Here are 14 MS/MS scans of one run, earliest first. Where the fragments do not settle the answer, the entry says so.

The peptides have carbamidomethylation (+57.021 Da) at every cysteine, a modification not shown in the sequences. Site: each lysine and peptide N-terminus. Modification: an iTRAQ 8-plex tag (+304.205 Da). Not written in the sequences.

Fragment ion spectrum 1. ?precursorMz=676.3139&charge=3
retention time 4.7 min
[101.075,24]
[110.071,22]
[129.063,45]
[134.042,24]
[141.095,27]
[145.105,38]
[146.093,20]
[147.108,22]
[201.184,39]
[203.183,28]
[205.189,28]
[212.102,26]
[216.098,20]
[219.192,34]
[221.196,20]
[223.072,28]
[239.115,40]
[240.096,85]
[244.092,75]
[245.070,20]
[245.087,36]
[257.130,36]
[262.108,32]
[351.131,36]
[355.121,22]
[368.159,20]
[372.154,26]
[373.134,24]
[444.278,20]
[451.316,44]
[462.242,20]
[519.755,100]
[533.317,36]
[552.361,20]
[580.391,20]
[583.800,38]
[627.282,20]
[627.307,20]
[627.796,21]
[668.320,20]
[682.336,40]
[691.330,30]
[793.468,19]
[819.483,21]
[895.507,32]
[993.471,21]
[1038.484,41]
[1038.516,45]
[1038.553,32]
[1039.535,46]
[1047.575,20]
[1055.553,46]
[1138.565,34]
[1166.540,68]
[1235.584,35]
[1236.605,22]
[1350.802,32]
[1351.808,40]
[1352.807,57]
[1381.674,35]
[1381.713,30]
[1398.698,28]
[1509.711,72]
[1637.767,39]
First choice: RFEGEDQSQQQQQD (99%)
Chemical formula: C75[13C]7H127N26[15N]O33; Precursor mass error: -4.7 ppm; Backbone bonds with an ion: 8 of 13
Ions assigned:
y2-H2O 244.09
y2 262.11
y3-H2O 372.15
y3-NH3 373.13
b5²⁺ 462.24
b6²⁺ 519.76
a2 580.39
b7²⁺ 583.80
b8²⁺ 627.31
b9-H2O²⁺ 682.34
b9²⁺ 691.33
b6 1038.52
b8-H2O 1235.58
b9 1381.67
b10 1509.71
b11 1637.77

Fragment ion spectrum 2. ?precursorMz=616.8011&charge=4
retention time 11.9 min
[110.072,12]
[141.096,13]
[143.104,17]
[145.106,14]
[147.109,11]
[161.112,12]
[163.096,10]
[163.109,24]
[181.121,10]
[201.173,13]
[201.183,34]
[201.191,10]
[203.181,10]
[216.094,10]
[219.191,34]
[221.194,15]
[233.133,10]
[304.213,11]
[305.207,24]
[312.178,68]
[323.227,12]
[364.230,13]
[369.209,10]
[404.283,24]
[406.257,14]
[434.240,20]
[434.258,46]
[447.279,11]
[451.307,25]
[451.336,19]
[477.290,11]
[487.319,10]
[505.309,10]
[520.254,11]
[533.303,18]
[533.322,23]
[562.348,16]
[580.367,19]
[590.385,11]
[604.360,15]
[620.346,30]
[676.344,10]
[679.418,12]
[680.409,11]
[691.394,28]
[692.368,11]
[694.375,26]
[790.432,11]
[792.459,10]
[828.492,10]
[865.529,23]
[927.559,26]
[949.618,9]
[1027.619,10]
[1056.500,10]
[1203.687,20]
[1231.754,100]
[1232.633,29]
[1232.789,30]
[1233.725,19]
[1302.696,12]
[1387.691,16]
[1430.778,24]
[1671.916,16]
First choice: EVAGGDDESQIDIHPAVN(+0.98)HR (45%)
Ions assigned:
H immonium 110.07
y2 312.18
a1 406.26
b1 434.26
b2 533.32
b3 604.36
y6 694.38
y12 1387.69

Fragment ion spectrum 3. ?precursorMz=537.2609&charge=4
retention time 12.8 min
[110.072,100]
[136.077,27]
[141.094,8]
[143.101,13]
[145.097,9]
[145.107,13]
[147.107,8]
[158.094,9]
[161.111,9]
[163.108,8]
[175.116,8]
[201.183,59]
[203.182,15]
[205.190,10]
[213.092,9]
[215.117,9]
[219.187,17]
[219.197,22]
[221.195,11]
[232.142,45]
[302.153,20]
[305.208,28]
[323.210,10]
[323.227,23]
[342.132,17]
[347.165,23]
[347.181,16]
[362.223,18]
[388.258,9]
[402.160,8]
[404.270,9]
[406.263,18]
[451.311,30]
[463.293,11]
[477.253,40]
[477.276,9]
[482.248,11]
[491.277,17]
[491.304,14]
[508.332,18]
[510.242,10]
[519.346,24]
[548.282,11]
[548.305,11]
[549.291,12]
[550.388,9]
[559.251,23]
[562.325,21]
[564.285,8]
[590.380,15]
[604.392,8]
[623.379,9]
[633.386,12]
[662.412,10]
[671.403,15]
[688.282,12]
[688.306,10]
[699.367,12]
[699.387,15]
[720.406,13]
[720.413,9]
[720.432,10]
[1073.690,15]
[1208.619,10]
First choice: WAHHPFGAHIEPDN(+0.98)GR (99%)
Chemical formula: C90[13C]7H136N29[15N]O26; Precursor mass error: -14.1 ppm; Backbone bonds with an ion: 8 of 15
Ions assigned:
H immonium 110.07
y1-NH3 158.09
y1 175.12
y2-NH3 215.12
y2 232.14
cleaved tag 305.21
y3 347.17
a1 463.29
int. PFGAH 510.24
y5 559.25
b2 562.33
a3 671.40
y6 688.28
b3 699.39
b8 1208.62

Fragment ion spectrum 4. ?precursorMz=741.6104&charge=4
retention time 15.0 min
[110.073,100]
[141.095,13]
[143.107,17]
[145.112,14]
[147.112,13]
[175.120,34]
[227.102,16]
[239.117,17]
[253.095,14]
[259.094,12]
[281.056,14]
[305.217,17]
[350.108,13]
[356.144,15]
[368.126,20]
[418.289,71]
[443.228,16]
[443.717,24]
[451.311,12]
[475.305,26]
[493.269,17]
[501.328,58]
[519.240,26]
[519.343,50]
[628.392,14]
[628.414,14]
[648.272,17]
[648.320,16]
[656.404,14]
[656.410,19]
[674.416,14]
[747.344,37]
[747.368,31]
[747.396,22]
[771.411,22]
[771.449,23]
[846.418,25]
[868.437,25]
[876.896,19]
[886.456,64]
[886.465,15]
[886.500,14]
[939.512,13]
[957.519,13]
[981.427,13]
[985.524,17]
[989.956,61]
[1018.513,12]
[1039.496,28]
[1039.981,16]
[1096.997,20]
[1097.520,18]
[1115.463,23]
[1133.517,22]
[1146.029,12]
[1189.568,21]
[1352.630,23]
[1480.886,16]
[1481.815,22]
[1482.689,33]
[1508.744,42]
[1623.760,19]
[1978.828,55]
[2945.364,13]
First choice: LTHN(+0.98)DVPEEDRYGNATVVENTER (98%)
Chemical formula: C117[13C]7H195N36[15N]O47; Precursor mass error: -2.9 ppm; Backbone bonds with an ion: 15 of 22
Ions assigned:
H immonium 110.07
y1 175.12
int. PE 227.10
int. EE 259.09
int. PEE 356.14
b1 418.29
b6²⁺ 493.27
b2-H2O 501.33
b2 519.34
a3 628.41
b3 656.40
y6 747.37
y7 846.42
b5-H2O 868.44
y15²⁺ 876.90
b5 886.46
y17-NH3²⁺ 981.43
b6 985.52
y17²⁺ 989.96
y9 1018.51
y18²⁺ 1039.50
y19²⁺ 1097.00
y20-NH3²⁺ 1146.03
y11 1189.57
y12 1352.63
y13 1508.74
y14 1623.76

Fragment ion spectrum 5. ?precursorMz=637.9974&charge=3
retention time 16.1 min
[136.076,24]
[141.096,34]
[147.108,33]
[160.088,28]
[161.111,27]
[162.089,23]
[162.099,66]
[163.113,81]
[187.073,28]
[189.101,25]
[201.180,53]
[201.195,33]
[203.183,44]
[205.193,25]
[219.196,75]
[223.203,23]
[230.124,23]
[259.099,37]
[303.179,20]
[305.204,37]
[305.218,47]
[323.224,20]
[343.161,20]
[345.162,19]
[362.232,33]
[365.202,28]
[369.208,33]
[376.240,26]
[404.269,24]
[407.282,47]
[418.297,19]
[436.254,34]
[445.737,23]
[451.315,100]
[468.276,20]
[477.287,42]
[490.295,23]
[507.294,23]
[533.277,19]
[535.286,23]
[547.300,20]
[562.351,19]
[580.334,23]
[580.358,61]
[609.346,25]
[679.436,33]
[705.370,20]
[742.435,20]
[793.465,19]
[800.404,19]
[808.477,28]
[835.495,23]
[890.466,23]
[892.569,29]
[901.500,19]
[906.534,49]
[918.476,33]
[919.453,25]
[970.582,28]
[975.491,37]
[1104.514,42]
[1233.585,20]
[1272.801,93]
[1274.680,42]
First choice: MAND(-18.01)SIGEEVEK (65%); or MANDS(-18.01)IGEEVEK (15%)
Localization is not certain.
Ions assigned (first sequence):
b1 436.25
y1 451.32
b2 507.29
y2-H2O 562.35
y2 580.36
y3 679.44
y4 808.48
b6 918.48
b7 975.49
b8 1104.51
b9 1233.59

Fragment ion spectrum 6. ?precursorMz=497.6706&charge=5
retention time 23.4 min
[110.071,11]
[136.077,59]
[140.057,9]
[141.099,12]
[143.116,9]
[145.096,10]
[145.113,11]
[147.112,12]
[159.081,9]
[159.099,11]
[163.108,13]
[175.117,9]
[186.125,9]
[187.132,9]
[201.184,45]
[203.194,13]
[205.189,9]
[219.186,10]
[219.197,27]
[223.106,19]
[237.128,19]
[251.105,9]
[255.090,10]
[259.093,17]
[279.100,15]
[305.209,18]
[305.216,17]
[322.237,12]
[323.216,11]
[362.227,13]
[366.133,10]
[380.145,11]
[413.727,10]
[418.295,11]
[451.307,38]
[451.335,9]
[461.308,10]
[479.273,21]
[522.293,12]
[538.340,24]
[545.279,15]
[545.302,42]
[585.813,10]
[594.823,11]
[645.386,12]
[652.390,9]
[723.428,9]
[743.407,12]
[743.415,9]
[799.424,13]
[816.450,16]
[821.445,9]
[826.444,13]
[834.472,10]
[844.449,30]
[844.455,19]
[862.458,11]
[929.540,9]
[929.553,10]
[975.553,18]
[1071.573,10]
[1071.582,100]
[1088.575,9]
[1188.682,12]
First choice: unidentified

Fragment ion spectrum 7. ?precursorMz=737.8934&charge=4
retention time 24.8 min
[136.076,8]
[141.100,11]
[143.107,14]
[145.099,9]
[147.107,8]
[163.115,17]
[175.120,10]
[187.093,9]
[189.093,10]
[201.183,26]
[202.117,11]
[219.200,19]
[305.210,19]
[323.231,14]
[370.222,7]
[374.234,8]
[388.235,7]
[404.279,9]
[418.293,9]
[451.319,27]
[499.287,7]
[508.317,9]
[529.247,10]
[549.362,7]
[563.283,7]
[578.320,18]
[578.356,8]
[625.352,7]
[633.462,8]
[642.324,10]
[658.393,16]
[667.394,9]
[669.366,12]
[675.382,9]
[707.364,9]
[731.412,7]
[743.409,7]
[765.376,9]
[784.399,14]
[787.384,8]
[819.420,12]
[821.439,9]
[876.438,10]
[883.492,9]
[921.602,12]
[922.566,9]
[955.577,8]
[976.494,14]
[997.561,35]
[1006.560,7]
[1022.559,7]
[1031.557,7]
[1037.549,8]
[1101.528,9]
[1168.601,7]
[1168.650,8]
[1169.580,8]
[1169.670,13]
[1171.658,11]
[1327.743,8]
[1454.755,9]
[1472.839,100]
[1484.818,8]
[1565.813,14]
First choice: KANCPSAGGN(+0.98)ANLSPLETLTPAR (30%); or KANCPSAGGNAN(+0.98)LSPLETLTPAR (10%); or KAN(+0.98)CPSAGGNANLSPLETLTPAR (5%)
Localization is not certain.
Ions assigned (first sequence):
y1 175.12
cleaved tag 305.21
y9²⁺ 499.29
b6-NH3²⁺ 625.35
y6 658.39
b7²⁺ 669.37
b11²⁺ 819.42
b12²⁺ 876.44
y8-NH3 883.49
b3 922.57
b14²⁺ 976.49
y9 997.56

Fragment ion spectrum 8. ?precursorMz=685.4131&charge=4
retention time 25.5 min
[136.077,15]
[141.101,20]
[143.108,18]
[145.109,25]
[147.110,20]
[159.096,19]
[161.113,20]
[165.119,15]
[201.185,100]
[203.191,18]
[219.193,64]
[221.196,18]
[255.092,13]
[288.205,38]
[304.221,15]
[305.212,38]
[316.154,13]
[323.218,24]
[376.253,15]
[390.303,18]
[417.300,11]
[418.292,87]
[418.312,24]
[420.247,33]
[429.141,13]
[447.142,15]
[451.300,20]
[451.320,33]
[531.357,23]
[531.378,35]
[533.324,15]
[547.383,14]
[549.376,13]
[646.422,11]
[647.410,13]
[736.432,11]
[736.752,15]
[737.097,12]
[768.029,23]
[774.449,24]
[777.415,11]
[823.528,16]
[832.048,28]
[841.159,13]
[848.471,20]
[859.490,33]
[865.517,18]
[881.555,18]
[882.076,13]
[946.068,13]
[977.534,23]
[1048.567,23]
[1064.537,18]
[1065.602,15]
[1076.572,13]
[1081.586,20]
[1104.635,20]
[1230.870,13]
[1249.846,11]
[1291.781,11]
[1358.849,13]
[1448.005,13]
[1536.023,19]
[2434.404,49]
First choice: IIN(+0.98)SDEVQSVVRPIKK (85%)
Chemical formula: C101[13C]21H212N31[15N]3O35; Precursor mass error: -8.6 ppm; Backbone bonds with an ion: 9 of 15
Ions assigned:
cleaved tag 305.21
a1 390.30
b1 418.29
y1 451.32
b2 531.38
y4²⁺ 547.38
y14³⁺ 736.75
y8²⁺ 768.03
y15³⁺ 774.45
y9-NH3²⁺ 823.53
y9²⁺ 832.05
b5 848.47
b7 1076.57
y14²⁺ 1104.64
y5 1249.85
y7 1448.01

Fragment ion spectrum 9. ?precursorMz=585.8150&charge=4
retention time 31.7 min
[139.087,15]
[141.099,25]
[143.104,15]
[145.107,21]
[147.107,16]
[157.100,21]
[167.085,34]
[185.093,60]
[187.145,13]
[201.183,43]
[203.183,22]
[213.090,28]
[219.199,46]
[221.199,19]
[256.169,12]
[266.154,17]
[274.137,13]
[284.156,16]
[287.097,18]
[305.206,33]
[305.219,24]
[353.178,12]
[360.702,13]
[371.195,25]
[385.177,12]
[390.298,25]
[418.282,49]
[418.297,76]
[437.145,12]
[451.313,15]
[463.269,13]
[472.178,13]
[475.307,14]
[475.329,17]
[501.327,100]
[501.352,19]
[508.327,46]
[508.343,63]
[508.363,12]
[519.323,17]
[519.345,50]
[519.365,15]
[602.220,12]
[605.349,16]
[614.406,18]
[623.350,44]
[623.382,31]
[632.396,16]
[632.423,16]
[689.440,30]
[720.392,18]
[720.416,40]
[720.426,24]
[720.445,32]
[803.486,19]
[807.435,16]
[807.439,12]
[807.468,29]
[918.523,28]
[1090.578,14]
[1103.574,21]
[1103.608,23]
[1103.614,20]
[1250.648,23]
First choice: LTLGGGN(+0.98)NAFPSVSPDGK (80%); or LTLGGGNN(+0.98)AFPSVSPDGK (15%)
Localization is not certain.
Ions assigned (first sequence):
int. SVS 274.14
int. GN(+0.98)N 287.10
a1 390.30
b1 418.30
y1 451.31
b2-H2O 501.33
y2 508.34
b2 519.35
y3-H2O 605.35
b3-H2O 614.41
b3 632.42
b4 689.44
y4 720.42
b6 803.49
y5 807.44
b7 918.52
y8 1090.58
b9 1103.61
b10 1250.65

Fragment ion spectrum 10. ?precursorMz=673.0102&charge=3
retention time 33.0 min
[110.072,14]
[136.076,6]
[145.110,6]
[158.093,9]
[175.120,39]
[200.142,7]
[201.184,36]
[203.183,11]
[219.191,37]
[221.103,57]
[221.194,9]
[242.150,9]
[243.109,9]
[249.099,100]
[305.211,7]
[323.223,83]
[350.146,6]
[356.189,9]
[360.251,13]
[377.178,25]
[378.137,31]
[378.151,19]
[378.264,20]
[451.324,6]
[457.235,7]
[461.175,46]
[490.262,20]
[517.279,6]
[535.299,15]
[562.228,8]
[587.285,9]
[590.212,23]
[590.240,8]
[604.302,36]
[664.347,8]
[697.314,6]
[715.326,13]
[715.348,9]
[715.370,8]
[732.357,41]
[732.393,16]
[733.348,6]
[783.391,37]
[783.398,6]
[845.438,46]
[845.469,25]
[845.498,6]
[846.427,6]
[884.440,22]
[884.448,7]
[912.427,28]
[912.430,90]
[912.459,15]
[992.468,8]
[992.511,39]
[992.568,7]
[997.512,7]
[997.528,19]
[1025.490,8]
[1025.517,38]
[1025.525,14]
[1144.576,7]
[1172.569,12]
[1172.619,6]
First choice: Q(-17.03)HETELFLQNLSDR (70%)
Ions assigned:
H immonium 110.07
y1-NH3 158.09
y1 175.12
cleaved tag 305.21
int. LQN 356.19
y3 377.18
y4 490.26
b2-H2O 535.30
y5-NH3 587.29
y5 604.30
b3-H2O 664.35
y6-NH3 715.33
y6 732.36
b4 783.39
y7 845.44
a5 884.44
b5 912.43
y8 992.51
b6 1025.52
b7 1172.57

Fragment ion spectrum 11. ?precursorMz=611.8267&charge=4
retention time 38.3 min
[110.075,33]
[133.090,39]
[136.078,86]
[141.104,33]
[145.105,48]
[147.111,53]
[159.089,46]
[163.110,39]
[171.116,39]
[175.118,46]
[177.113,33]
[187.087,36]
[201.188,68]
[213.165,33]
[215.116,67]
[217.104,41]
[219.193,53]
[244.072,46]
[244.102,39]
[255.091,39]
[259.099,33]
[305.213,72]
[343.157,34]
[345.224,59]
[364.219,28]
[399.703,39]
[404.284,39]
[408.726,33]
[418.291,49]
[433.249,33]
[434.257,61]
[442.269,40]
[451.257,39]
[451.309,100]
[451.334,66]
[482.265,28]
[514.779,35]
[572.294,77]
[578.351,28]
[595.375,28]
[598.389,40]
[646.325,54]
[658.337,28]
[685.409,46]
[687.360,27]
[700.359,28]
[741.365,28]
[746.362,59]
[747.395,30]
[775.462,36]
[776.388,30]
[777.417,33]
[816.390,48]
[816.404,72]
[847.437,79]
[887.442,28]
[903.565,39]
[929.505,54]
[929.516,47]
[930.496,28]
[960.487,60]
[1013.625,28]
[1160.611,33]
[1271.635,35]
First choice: HSETGIVDQVLLTTNADGLR with an M+1 precursor (95%)
Chemical formula: C97[13C]7H175N30[15N]O36; Backbone bonds with an ion: 12 of 19
Ions assigned:
y1 175.12
y3 345.22
b5-H2O²⁺ 399.70
b1 442.27
b7²⁺ 514.78
b8²⁺ 572.29
b3 658.34
b4-H2O 741.37
y7 746.36
b5 816.40
y8 847.44
b6 929.51
y9 960.49
b9 1271.64

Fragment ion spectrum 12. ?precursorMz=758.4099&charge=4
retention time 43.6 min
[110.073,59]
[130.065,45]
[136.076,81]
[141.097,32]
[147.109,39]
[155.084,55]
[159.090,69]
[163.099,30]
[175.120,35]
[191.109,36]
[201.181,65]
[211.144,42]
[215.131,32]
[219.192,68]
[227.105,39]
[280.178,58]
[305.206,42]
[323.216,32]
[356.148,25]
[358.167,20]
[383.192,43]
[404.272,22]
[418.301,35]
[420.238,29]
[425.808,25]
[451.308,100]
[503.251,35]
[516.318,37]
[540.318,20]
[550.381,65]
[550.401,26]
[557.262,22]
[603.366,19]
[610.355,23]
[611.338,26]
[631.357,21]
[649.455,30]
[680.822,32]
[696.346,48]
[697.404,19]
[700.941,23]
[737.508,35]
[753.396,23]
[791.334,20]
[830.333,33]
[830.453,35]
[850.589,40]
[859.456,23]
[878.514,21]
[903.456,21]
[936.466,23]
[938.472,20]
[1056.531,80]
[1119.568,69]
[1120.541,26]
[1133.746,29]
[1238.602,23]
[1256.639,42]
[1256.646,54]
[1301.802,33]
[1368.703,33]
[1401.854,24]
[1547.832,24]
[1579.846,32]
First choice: KIPWPAVPEEMSPEAQDLIDR with an M+1 precursor (99%)
Chemical formula: C122[13C]14H217N33[15N]2O40S; Backbone bonds with an ion: 10 of 20
Ions assigned:
W immonium 159.09
y1 175.12
b2²⁺ 425.81
y4 516.32
b7²⁺ 700.94
b1 737.51
y7 830.45
b2 850.59
b10²⁺ 878.51
y9 1056.53
b4 1133.75
b6 1301.80

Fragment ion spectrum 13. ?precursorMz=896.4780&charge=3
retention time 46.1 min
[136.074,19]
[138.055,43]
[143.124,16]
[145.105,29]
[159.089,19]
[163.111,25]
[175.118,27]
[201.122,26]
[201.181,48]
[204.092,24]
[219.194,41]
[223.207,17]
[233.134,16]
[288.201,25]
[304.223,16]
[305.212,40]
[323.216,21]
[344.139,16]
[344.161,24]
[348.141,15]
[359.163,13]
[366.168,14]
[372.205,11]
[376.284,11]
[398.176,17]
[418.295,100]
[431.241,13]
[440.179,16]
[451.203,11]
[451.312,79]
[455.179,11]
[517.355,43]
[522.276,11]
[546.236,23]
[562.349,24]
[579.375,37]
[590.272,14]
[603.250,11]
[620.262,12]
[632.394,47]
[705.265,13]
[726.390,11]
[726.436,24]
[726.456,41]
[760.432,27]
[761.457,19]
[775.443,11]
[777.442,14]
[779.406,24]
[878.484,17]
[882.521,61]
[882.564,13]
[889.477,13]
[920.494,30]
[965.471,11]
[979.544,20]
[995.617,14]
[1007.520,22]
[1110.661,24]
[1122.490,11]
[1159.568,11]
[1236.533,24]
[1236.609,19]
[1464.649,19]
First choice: IVDQCSN(+0.98)GGLDLDIGVFQK (55%); or IVDQCSNGGLDLDIGVFQK with an M+1 precursor (35%)
Deamidation and a 13C precursor both add about 1 Da.
Ions assigned (first sequence):
cleaved tag 305.21
b1 418.30
y1 451.31
b2 517.36
y2-NH3 562.35
y2 579.38
b3 632.39
y3 726.44
y5 882.52
b5 920.49
y6 995.62
b6 1007.52
y7 1110.66

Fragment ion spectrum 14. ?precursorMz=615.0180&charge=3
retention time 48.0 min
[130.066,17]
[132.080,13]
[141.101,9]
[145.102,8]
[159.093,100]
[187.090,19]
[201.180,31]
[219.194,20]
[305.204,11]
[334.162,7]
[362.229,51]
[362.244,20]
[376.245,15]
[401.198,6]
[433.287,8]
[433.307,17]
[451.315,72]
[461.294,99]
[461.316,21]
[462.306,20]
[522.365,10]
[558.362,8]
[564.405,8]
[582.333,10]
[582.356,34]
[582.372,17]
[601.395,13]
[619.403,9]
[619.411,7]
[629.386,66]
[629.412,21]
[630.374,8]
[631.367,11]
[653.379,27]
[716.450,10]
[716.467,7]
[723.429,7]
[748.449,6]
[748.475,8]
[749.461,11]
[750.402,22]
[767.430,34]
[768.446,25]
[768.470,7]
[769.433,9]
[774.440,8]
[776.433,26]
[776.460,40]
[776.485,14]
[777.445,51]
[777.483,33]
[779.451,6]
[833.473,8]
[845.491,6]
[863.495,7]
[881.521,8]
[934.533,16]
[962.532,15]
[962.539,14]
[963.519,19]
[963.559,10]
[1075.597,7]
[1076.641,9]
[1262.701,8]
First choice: GVPAFWLNAMK with an M+1 precursor (99%)
Chemical formula: C73[13C]14H136N20[15N]2O19S; Backbone bonds with an ion: 10 of 10
Ions assigned:
W immonium 159.09
b1 362.23
a2 433.31
y1 451.32
b2 461.29
b3 558.36
y2 582.36
a4 601.40
b4 629.39
y3 653.38
y4-NH3 750.40
y4 767.43
b5 776.46
y5-NH3 863.50
a6 934.53
b6 962.54
b7 1075.60

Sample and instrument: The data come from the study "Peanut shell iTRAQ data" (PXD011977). Species of origin: Arachis hypogaea. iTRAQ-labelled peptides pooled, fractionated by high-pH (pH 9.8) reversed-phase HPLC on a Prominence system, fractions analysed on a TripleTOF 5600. Conditions of this sample: run type: fraction series; material: shell; extract: high-pH reversed-phase peptide fraction; itraq channels: mixed treatment conditions. Proteolytic enzyme: trypsin. MS instrument: TripleTOF 5600.